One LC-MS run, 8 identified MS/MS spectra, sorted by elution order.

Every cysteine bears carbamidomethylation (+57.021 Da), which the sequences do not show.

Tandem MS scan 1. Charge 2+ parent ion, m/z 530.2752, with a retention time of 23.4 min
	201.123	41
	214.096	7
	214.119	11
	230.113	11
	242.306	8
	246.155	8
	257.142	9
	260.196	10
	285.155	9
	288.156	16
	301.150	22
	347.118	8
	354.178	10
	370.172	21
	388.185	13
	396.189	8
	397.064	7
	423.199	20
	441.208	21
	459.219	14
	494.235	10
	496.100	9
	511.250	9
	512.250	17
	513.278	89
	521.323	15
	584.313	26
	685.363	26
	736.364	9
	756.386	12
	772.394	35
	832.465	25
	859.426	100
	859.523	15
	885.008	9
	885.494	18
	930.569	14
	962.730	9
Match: SLSSTAPGSPR
Chance of being right: 0.99
Also possible: nothing close
Modifications: none; Error: +0.2 ppm; Backbone bonds with an ion: 5 of 10; Protein: 6-phosphofructo-2-kinase 1-like protein (CTHT_0008350, G0S011)
Labelled peaks:
ion	m/z
y9	859.426
y5	513.278
b2	201.123
y8	772.394
y7	685.363
y6	584.313
b3	288.156
y5^2	257.142

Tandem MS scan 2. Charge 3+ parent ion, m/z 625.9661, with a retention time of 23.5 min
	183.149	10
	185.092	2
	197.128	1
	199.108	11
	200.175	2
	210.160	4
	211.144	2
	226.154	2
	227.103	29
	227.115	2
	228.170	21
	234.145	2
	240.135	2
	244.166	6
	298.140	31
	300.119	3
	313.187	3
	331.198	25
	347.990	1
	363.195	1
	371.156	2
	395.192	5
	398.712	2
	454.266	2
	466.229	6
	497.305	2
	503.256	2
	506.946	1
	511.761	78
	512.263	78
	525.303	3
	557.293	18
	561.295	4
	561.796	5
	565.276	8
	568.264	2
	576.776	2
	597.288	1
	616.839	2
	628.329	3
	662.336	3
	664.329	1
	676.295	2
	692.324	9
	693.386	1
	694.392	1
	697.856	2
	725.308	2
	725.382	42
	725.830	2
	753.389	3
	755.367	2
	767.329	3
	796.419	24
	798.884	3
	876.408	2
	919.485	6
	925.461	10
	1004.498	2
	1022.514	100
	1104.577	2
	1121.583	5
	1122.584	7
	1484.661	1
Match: [-17.0265]-QAPSDAAKDQQGTHDVPK
Chance of being right: 0.90
Also possible: nothing close
Modifications: cyclisation to pyroglutamate on the N-terminus; Error: +0.3 ppm; Backbone bonds with an ion: 8 of 17; Protein: MOZ protein represents a chromatin-associated acetyltransferase (CTHT_0027070, G0S6W1)
Labelled peaks:
ion	m/z
y16^3	565.276
y2	244.166
y12^2	662.336
y15^2	798.884
y7	753.389
b15^2	767.329
y14^2	755.367
y13^2	697.856
y2-18	226.154

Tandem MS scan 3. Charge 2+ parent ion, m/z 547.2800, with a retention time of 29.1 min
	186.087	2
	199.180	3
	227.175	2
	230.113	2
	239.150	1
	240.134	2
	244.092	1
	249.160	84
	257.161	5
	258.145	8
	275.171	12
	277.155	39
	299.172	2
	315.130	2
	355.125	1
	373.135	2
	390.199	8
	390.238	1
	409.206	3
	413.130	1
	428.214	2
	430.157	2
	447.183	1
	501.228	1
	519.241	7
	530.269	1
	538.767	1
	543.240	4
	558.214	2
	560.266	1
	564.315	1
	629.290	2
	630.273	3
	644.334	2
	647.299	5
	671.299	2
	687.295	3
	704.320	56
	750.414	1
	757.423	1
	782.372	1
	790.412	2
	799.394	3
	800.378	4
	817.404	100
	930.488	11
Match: YLLGQEDQK
Chance of being right: 0.99
Also possible: nothing close
Modifications: none; Error: +0.3 ppm; Backbone bonds with an ion: 7 of 8; Protein: D-arabinono-1,4-lactone oxidase (CTHT_0014270, G0S1N8)
Labelled peaks:
ion	m/z
y7	817.404
a2	249.160
y6	704.320
b2	277.155
y2	275.171
y8	930.488
y2-17	258.145
y3	390.199
y4	519.241
y5	647.299
y2-18	257.161
y7-17	800.378
y7^2	409.206
y6-17	687.295
y5-17	630.273
y7-18	799.394
LL-28 internal	199.180
QED internal	373.135
GQ internal	186.087
LGQ internal	299.172
GQED internal	430.157
GQE internal	315.130
LL internal	227.175
LGQE internal	428.214
y5-18	629.290
parent-17^2	538.767
DQ internal	244.092
b3	390.238
y4-18	501.228
QED-18 internal	355.125

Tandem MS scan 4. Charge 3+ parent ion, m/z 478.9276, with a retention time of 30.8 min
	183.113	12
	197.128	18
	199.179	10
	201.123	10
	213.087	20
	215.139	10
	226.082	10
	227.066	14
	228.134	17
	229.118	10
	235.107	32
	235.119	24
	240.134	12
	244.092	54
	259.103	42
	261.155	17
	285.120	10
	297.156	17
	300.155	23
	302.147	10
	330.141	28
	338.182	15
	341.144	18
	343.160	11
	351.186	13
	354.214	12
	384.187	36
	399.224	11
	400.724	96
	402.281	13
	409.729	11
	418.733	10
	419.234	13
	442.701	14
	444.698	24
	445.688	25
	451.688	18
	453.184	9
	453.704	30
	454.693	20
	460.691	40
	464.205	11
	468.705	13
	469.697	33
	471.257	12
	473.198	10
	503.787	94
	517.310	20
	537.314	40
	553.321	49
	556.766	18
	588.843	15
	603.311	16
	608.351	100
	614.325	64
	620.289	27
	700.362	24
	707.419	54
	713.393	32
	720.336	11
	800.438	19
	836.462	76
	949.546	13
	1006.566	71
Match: SGNAVGLEVAAKYR
Chance of being right: 0.99
Also possible: nothing close
Modifications: none; Error: -1.2 ppm; Backbone bonds with an ion: 9 of 13; Protein: Mitochondrial outer membrane protein porin (CTHT_0063120, G0SEB1)
Labelled peaks:
ion	m/z
y5	608.351
y9^2	503.787
y7	836.462
y9	1006.566
y6	707.419
y10^2	553.321
b3	259.103
y4	537.314
b4	330.141
GLE internal	300.155
AVG internal	228.134
y11^2	588.843
y2	338.182
y8	949.546
y6^2	354.214
VGLE internal	399.224
y7-18^2	409.729
a4	302.147
y7^2	418.733

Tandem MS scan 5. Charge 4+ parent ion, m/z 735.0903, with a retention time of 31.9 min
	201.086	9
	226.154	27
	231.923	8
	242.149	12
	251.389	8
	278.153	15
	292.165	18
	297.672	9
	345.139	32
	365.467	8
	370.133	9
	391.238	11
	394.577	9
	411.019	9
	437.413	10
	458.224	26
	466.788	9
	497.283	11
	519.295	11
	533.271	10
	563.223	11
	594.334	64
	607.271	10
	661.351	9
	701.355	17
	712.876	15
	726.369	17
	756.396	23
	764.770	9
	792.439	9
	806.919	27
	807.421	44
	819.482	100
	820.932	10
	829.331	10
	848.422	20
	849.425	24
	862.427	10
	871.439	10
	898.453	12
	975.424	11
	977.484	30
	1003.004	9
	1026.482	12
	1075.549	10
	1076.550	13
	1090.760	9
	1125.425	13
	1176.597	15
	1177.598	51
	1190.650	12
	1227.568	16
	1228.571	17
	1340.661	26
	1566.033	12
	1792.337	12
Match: YKDAESDNSDAETSSFEEIPKPPPQR
Chance of being right: 0.90
Also possible: nothing close
Modifications: none; Error: +0.3 ppm; Backbone bonds with an ion: 12 of 25; Protein: Coronin (CTHT_0070970, G0SFI7)
Labelled peaks:
ion	m/z
y7	819.482
y5	594.334
y14^2 13C	807.421
y14^2	806.919
y13^2	756.396
b2	292.165
y12^2	712.876
b10	1125.425
y10	1190.650
y16-17^2	898.453
y4	497.283
b10^2	563.223
b5	607.271
y15-18^2	862.427
y15^2	871.439
y5^2	297.672
y8^2	466.788

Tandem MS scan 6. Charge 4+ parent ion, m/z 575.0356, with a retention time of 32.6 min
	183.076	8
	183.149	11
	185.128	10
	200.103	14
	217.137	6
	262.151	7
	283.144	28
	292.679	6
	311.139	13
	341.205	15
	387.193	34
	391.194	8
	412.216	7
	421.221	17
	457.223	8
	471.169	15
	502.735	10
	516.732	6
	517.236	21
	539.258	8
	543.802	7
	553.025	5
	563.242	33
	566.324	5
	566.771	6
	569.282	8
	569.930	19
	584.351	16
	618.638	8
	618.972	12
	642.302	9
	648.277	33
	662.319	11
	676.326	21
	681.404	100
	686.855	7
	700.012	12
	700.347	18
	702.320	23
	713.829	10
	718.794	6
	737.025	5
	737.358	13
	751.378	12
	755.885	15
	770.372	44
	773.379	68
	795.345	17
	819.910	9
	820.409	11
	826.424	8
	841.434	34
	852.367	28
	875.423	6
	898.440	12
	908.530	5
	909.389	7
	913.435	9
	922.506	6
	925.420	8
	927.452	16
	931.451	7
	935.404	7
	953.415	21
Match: AQLMSQHEIIDRDDEVIER
Chance of being right: 0.90
Also possible: nothing close
Modifications: none; Error: +0.7 ppm; Backbone bonds with an ion: 6 of 18; Protein: t-SNARE coiled-coil homology domain-containing protein (CTHT_0060980, G0SF67)
Labelled peaks:
ion	m/z
y17^3 13C	700.347
y15^2	927.452
b2	200.103
y15^3 13C	618.972
y17^3	700.012
y12^2	751.378
y16^3	662.319
y13^2 13C	820.409
y13^2	819.910
b8	925.420
y15^3	618.638
b2-17	183.076
y11^2	686.855
Likely interfering peptide: RASSDMFGTPIGDESR (3+), giving y2 262.151, y3 391.194, b5 517.236, y5 563.242, b6 648.277, y6 676.326, y7 773.379, b7 795.345, b8 852.367, y9 931.451, b9 953.415

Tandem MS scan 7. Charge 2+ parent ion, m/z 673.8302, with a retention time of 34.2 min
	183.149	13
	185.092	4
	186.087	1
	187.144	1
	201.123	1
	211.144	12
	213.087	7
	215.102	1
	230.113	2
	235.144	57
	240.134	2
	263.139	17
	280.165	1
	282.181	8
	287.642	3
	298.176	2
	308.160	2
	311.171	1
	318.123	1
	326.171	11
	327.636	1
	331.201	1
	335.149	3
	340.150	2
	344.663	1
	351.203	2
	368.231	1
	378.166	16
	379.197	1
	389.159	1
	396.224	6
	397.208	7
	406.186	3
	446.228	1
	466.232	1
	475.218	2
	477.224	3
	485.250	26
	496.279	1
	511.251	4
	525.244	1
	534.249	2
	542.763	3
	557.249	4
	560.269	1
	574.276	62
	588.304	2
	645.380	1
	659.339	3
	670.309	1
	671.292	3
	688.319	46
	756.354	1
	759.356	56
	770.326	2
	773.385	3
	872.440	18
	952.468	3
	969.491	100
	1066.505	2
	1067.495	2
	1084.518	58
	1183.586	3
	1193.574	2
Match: YVDPLANPAACR
Chance of being right: 0.99
Also possible: nothing close
Modifications: only the fixed ones; Error: +0.7 ppm; Backbone bonds with an ion: 10 of 11; Protein: 1,3-beta-glucanosyltransferase (CTHT_0068680, G0SH48)
Labelled peaks:
ion	m/z
y9	969.491
y5	574.276
y10	1084.518
a2	235.144
y7	759.356
y6	688.319
y9^2	485.250
y8	872.440
b2	263.139
b3	378.166
PL-28 internal	183.149
PL internal	211.144
DPL internal	326.171
PLA internal	282.181
DP internal	213.087
DPLA internal	397.208
PLAN internal	396.224
DP-28 internal	185.092
y5-17	557.249
y6-17	671.292
y11	1183.586
y10^2	542.763
y3	406.186
y2	335.149
y4	477.224
b7	773.385
b6	659.339
y9-17	952.468
PAA internal	240.134
y10-17^2	534.249
b4	475.218
b5	588.304
y10-17	1067.495
y10-18	1066.505
y2-17	318.123
VD internal	215.102
y3-17	389.159
y6^2	344.663
b7-17	756.354
AN internal	186.087

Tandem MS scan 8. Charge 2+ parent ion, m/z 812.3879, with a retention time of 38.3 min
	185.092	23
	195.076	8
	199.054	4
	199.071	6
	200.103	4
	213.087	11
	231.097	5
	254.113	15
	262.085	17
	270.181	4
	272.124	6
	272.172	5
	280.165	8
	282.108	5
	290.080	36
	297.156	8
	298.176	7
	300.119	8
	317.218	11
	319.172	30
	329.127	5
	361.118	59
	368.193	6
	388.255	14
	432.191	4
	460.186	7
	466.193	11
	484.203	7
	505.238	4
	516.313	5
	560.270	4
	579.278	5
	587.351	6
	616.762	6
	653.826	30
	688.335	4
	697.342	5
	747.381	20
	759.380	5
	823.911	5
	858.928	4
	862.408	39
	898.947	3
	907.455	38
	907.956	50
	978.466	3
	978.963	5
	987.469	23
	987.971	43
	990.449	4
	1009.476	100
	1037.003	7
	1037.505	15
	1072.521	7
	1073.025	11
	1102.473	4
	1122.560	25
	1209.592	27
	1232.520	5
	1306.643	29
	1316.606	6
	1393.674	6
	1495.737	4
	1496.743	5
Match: ETSPSIFDCAQAGIK
Chance of being right: 0.99
Also possible: nothing close
Modifications: only the fixed ones; Error: +0.1 ppm; Backbone bonds with an ion: 11 of 14; Protein: P-type Na(+) transporter (CTHT_0030720, G0S451)
Labelled peaks:
ion	m/z
y9	1009.476
y8	862.408
y12^2	653.826
y12	1306.643
y11	1209.592
y10	1122.560
y7	747.381
SPS-18 internal	254.113
y4	388.255
b2-18	213.087
y3	317.218
PSI-18 internal	280.165
b3-18	300.119
PSI internal	298.176
b5-18	484.203
SPS internal	272.124
y6	587.351
y13	1393.674
y5	516.313
y13^2	697.342
b2	231.097
PSIFD internal	560.270
y13-18^2	688.335
y9^2	505.238

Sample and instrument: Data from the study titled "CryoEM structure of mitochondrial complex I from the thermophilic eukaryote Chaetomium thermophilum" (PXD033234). The material is from Thermochaetoides thermophila. Conditions of this sample: material: purified mitochondrial complex I. Proteolysis: trypsin. The instrument was Orbitrap Fusion Lumos, and the fragmentation method was HCD.